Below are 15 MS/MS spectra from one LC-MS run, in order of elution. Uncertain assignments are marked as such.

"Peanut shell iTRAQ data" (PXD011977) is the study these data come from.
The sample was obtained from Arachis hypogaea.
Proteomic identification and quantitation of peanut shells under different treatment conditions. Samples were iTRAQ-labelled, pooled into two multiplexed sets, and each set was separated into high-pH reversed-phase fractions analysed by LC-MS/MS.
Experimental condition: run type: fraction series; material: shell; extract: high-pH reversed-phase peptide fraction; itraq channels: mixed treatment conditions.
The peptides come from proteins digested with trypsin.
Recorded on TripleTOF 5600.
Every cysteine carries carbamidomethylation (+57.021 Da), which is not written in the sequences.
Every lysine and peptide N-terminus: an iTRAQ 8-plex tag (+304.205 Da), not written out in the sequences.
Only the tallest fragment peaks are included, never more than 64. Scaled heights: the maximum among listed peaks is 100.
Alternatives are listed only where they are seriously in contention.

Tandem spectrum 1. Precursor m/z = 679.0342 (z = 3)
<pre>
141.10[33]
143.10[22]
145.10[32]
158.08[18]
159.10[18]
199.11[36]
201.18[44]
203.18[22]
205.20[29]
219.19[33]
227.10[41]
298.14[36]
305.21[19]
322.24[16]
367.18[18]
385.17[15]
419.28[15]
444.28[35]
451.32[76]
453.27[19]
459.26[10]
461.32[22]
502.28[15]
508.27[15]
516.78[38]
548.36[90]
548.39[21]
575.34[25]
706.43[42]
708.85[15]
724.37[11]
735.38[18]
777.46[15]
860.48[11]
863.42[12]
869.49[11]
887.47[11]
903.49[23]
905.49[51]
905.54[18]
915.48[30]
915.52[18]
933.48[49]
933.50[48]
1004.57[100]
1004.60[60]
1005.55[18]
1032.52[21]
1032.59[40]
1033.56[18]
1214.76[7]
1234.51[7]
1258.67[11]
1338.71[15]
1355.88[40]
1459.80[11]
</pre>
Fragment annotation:
- a7, 1004.57
- y2, 548.36
- y1, 451.32
- b6, 933.50
- y4, 706.43
- b7, 1032.59
- int(PEA), 298.14
- b6-H2O, 915.48
- b1, 461.32
- b12-H2O^2+, 735.38
- int(PEAS), 385.17
- y5, 777.46
- y7^2+, 502.28
- b7-NH3^2+, 508.27
- y12-H2O, 1459.80
- b9, 1258.67
Interpretation: RPSNSSVPEASAPK
Assignment confidence: 0.80
Other candidates: something unlisted 0.20

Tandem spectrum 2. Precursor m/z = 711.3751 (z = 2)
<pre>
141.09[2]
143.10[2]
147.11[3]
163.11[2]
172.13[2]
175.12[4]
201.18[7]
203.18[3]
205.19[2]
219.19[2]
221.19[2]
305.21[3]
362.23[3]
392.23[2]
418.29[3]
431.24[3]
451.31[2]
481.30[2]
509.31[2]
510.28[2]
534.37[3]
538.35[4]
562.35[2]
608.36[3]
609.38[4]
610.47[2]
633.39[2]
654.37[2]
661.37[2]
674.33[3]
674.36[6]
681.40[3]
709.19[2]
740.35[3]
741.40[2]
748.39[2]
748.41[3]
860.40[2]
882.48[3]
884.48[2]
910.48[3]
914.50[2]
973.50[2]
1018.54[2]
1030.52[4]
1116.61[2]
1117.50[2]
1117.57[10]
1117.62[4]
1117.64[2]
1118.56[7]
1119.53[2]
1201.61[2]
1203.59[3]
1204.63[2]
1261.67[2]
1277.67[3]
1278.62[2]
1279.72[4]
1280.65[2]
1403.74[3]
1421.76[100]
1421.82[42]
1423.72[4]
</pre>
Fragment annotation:
- precursor, 1421.76
- y7, 674.36
- y1, 175.12
- y11, 1030.52
- b5, 748.41
- tag ion, 305.21
- b3, 562.35
- b8, 1018.54
- b4, 633.39
- y10, 973.50
Interpretation: SGLADAQAAASR
Assignment confidence: 0.90

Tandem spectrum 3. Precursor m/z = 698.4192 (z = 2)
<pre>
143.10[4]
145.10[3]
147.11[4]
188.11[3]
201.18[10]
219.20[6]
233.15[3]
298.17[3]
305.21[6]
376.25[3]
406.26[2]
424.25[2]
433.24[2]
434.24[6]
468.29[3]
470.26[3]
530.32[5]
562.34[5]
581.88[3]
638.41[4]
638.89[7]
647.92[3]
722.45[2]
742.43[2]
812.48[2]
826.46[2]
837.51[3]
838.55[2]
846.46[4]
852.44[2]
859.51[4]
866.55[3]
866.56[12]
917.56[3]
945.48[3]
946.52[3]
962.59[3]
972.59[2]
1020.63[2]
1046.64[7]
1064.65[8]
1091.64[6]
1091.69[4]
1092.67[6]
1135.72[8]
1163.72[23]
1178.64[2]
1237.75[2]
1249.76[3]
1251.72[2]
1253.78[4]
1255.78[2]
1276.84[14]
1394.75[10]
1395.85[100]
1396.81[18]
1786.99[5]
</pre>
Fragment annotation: nothing assigned
Interpretation: no peptide assigned

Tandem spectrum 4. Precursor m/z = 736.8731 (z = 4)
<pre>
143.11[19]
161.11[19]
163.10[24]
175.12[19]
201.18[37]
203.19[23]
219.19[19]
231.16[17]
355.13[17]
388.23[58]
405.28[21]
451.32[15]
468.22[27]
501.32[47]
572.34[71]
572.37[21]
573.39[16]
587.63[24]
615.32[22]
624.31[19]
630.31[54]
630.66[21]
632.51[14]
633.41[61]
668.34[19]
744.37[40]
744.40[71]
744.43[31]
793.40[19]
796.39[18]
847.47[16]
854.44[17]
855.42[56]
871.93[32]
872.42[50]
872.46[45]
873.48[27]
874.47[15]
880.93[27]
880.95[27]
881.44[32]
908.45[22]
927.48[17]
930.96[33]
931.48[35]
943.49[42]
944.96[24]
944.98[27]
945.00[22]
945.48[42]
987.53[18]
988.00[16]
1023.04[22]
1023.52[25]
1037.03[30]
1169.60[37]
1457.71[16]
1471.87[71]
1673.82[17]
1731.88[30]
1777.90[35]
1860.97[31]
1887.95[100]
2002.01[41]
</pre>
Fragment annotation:
- y8, 744.40
- y6, 572.34
- y4, 388.23
- y9-NH3, 855.42
- b14^3+, 630.31
- b13-NH3^2+, 872.42
- y5, 501.32
- y9, 872.46
- b14^2+ iso1, 945.48
- y10, 943.49
- b15, 2002.01
- b13-H2O^2+, 871.93
- b16^2+, 1037.03
- b14^2+, 944.98
- b13^2+, 880.95
- b13^3+, 587.63
- b11-NH3^2+, 793.40
- y1, 175.12
- b1^2+, 231.16
- y9-H2O, 854.44
- b4, 847.47
- b10-NH3, 1457.71
Interpretation: RQEESEGRPTQASQLAQGDAIGVGR
Assignment confidence: 0.90

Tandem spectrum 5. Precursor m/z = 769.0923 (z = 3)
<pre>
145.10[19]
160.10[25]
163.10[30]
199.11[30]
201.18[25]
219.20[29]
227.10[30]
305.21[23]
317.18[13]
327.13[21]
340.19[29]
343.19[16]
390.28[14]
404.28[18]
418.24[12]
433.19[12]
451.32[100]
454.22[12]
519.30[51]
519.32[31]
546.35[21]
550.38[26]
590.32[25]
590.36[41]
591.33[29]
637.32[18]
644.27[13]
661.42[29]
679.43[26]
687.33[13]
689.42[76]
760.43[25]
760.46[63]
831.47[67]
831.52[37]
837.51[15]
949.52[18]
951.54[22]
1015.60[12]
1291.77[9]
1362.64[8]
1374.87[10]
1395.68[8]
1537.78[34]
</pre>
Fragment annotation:
- y1, 451.32
- b4, 689.42
- b5, 760.46
- b2, 519.30
- int(PEI), 340.19
- y3-H2O, 661.42
- y3, 679.43
- y2, 550.38
- y6, 951.54
- b1, 404.28
- y5, 837.51
Interpretation: VDAVAAPSPEINSAEVK
Assignment confidence: 0.99

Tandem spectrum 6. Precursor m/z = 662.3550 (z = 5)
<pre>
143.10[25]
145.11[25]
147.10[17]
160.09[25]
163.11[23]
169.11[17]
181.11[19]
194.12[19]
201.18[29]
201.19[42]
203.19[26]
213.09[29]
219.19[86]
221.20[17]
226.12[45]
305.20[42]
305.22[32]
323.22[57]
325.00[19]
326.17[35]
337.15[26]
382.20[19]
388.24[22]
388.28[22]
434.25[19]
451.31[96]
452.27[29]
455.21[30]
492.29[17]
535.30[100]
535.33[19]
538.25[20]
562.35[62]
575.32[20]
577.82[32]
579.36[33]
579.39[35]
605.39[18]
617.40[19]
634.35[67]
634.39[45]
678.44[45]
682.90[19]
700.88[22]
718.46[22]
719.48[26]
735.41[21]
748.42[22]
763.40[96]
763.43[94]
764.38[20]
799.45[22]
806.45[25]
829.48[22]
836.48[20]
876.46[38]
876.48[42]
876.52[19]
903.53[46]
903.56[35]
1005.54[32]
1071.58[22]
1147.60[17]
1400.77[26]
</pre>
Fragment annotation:
- b2, 535.30
- b4, 763.40
- y1, 451.31
- y2-NH3, 562.35
- y3, 678.44
- b5, 876.48
- y2, 579.39
- y5, 903.56
- int(PDL), 326.17
- b6, 1005.54
- int(PDLE), 455.21
- y5^2+, 452.27
- a4, 735.41
Interpretation: TEVELEPSKPDLETVEPQVQK
Assignment confidence: 0.90

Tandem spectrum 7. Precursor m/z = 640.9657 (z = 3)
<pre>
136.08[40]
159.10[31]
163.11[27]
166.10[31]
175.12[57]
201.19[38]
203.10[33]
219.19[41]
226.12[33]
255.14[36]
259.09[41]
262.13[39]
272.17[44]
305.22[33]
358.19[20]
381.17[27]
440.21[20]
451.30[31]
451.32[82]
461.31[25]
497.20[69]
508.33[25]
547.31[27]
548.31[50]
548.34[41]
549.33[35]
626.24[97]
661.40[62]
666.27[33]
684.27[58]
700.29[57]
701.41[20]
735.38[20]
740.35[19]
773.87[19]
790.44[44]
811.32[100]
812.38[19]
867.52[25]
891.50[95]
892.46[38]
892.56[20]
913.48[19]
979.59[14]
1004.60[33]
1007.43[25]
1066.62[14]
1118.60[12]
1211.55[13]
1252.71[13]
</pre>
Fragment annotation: nothing assigned
Interpretation: no peptide assigned

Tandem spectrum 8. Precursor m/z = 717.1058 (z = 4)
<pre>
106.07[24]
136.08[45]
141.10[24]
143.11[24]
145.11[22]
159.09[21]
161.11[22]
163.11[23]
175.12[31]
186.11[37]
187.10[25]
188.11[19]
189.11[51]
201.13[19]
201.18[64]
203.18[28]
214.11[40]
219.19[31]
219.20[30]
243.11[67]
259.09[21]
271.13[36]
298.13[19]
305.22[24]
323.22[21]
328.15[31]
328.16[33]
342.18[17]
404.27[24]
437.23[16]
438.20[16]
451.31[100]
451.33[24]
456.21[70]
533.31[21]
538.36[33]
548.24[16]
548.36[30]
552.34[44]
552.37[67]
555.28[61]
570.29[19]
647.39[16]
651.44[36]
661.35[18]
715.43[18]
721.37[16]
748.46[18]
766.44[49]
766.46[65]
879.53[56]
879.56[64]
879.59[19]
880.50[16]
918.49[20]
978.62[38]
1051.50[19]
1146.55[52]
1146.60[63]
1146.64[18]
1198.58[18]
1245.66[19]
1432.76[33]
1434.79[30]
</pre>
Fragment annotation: nothing assigned
Interpretation: no reliable match

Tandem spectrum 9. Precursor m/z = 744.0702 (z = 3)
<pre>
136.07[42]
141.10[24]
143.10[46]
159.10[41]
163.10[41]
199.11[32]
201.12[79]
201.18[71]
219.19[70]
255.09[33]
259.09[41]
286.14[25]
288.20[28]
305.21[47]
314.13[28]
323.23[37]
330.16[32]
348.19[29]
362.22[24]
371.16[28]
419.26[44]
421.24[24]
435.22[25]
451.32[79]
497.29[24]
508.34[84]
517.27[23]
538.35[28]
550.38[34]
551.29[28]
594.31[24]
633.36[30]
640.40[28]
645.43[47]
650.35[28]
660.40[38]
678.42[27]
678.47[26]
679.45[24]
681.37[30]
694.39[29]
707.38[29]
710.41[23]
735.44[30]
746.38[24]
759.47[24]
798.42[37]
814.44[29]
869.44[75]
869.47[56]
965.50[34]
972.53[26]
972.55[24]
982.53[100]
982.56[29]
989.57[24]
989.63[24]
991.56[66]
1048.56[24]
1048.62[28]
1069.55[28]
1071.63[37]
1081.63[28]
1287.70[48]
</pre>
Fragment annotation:
- b6, 982.53
- y2, 508.34
- y1, 451.32
- b5, 869.44
- y7, 991.56
- tag ion, 305.21
- Imm-Y, 136.07
- b4, 798.42
- int(PTD), 314.13
- b3-H2O, 594.31
Interpretation: YGSWALVTGPTDGIGK
Assignment confidence: 0.90

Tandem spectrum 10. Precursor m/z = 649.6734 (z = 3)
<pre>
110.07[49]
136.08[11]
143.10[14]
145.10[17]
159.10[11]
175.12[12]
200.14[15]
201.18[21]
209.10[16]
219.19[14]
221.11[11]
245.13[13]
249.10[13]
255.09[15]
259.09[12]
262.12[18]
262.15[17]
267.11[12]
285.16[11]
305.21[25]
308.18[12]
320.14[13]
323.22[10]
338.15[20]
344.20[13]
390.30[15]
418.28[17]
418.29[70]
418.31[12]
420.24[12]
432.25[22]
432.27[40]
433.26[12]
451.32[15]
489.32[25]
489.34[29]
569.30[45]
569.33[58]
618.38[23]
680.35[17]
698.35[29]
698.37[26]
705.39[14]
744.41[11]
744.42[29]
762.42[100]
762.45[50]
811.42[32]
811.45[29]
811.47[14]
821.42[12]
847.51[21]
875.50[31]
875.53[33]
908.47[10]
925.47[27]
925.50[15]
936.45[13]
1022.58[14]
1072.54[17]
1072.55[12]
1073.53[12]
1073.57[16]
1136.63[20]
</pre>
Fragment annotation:
- b5, 762.42
- b1, 418.29
- y5, 569.33
- Imm-H, 110.07
- b6, 875.50
- b2, 489.34
- y6, 698.35
- b5-H2O, 744.42
- y7, 811.45
- y8, 925.47
- b3, 618.38
- y4, 432.25
- int(EHA), 338.15
- b8, 1136.63
- int(FN), 262.12
- y6-H2O, 680.35
- y2, 262.15
- int(HA), 209.10
- a1, 390.30
- b7, 1022.58
- y2-NH3, 245.13
- int(EHA-H2O), 320.14
- int(EH-H2O), 249.10
- y9, 1072.55
- int(EH), 267.11
- y8-NH3, 908.47
Interpretation: LAESGIFNLEHAVSR
Assignment confidence: 0.99

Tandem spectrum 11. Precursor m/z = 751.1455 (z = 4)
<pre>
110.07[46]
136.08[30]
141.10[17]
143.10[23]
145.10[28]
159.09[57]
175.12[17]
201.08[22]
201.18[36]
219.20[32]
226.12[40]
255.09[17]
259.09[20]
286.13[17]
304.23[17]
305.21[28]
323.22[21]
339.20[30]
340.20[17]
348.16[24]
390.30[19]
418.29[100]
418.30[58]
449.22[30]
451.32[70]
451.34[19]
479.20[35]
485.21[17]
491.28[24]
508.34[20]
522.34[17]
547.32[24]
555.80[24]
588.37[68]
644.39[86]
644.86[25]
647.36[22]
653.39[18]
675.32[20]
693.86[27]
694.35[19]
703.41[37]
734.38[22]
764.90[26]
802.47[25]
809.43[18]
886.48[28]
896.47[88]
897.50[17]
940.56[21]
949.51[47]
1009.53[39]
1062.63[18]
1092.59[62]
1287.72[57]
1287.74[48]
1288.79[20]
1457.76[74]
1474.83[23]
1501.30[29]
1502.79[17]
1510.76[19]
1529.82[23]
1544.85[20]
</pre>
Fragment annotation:
- b5, 896.47
- b3, 644.39
- b10, 1457.76
- y1, 451.32
- b7-H2O, 1092.59
- b1, 418.30
- Imm-W, 159.09
- y8, 1287.74
- Imm-H, 110.07
- y3, 703.41
- int(PQL), 339.20
- precursor^2+, 1501.30
- tag ion, 305.21
- b9^2+, 693.86
- b11^2+, 764.90
- y4, 802.47
- b7^2+, 555.80
- y10, 1544.85
- a1, 390.30
- y6, 1062.63
Interpretation: LPEHDLTFEAAWPQLFVDHK
Assignment confidence: 0.99

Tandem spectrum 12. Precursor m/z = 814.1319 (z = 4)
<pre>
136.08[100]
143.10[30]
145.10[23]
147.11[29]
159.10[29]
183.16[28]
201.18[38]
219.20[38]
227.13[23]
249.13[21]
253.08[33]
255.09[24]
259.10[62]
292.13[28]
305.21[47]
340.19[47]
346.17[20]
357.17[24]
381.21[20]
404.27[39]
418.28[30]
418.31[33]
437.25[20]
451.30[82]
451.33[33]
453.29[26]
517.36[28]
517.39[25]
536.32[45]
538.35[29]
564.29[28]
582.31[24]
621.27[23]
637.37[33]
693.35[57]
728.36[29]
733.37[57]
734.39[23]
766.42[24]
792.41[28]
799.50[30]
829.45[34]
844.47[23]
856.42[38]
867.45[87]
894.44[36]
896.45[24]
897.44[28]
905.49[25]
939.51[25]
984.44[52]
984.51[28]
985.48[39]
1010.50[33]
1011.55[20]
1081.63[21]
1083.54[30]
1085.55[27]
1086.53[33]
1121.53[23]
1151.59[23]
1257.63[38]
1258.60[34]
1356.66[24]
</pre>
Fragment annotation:
- Imm-Y, 136.08
- y7, 867.45
- b3, 693.35
- y4, 536.32
- b4, 856.42
- y11, 1257.63
- y5, 637.37
- b6, 1083.54
- int(GSF), 292.13
- y9, 1085.55
- y12, 1356.66
- y6, 766.42
Interpretation: VCEYQVSYGDGSFTVGDFATETLTFR
Assignment confidence: 0.90

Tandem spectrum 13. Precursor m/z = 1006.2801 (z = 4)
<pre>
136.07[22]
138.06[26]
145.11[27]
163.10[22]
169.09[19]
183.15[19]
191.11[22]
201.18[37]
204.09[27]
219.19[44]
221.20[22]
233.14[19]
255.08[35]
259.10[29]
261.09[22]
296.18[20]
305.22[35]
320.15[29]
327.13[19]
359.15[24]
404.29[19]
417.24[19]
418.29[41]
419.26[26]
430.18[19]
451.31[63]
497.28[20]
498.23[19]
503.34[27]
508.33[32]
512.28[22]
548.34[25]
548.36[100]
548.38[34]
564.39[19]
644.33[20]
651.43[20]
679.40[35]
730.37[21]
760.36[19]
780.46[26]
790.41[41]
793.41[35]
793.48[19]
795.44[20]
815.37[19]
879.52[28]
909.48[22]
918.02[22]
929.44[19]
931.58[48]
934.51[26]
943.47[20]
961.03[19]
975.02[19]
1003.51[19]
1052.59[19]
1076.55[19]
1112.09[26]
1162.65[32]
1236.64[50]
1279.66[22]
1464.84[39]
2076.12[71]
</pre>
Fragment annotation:
- y2, 548.36
- b17, 2076.12
- y1, 451.31
- y9, 1236.64
- b6, 931.58
- b12^2+, 790.41
- b11, 1464.84
- y3, 679.40
- b19^2+, 1162.65
- b2, 503.34
- b18^2+, 1112.09
Interpretation: VVLSLDPLHADDPSALQFTMEMAGTDAVNMPK
Assignment confidence: 0.90

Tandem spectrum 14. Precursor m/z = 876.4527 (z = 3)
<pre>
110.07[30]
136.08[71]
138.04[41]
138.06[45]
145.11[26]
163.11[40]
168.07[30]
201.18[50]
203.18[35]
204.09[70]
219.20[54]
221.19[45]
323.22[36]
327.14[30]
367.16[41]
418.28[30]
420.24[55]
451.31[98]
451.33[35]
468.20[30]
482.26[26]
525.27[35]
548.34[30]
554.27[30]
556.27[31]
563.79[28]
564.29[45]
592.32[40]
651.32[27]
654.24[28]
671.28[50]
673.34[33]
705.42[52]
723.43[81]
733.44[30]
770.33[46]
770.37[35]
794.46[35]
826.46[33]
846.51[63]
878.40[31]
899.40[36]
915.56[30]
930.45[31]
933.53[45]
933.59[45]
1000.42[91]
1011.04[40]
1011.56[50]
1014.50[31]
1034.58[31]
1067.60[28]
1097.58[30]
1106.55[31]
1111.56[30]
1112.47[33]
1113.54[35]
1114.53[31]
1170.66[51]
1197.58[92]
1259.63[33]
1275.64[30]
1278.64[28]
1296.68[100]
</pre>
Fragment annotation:
- y8, 1000.42
- Imm-Y, 136.08
- b5, 846.51
- b1, 420.24
- b9-H2O, 1170.66
- y5, 671.28
- y7, 899.40
- y9, 1113.54
- b4, 733.44
- y5-H2O^2+, 327.14
- b6-H2O, 915.56
- y5-NH3, 654.24
Interpretation: DISLLSPGTYYLTEVDSMYR
Assignment confidence: 0.75
Other candidates: something unlisted 0.25

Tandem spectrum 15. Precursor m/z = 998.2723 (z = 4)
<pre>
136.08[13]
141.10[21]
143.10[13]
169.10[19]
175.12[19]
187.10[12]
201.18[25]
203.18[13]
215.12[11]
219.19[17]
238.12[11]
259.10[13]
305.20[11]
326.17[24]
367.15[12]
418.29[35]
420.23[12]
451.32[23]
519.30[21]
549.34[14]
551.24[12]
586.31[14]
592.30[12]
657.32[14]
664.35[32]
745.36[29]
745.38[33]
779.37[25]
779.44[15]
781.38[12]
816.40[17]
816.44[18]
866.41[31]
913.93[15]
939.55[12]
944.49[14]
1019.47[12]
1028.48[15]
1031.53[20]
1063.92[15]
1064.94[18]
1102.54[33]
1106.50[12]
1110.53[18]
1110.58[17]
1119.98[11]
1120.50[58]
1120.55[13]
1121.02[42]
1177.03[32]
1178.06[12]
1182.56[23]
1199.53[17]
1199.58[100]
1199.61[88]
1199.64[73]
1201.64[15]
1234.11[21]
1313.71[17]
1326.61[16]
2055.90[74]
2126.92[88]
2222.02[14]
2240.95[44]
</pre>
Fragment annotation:
- y12, 1199.61
- b16, 2126.92
- b15, 2055.90
- b17^2+, 1120.50
- y7, 745.38
- y11, 1102.54
- b18^2+, 1177.03
- b5, 866.41
- y12-NH3, 1182.56
- y5, 519.30
- y10, 1031.53
- b7, 1110.53
- b9, 1326.61
- b13^2+, 913.93
- y9, 944.49
- b17-H2O, 2222.02
- b2, 549.34
- y4, 420.23
Interpretation: IMDDSMISEYAEHNDAILLVIIPASQAPEVASSR
Assignment confidence: 0.90